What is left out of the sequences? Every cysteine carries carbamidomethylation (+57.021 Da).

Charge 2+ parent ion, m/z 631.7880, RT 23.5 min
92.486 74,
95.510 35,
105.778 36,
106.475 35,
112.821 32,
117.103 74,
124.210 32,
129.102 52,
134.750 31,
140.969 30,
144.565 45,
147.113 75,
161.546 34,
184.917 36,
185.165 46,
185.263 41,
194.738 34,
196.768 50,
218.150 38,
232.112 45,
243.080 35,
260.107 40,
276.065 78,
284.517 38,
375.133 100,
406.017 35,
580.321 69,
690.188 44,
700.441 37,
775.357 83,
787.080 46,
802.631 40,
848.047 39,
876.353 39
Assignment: VCDLMAHM[Oxidation]AAK [tentative]; else VCDLM[Oxidation]AHMAAK [tentative]; else VCDLMAHMASK [speculative]
Observed mass: 1261.561 Da
Fragment annotation for the leading candidate:
- y1-H2O, 129.102
- y1, 147.113
- y2, 218.150
- a2, 232.112
- b2, 260.107
- b3, 375.133
- y6-CH4SO, 580.321
- y7, 775.357

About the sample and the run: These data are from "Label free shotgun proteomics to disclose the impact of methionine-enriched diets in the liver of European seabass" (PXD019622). In terms of species, the sample is from Dicentrarchus labrax. Sample conditions: material: liver; time: 85 days of feeding. Digestion protease: trypsin. Measurements were performed with Q Exactive as the instrument.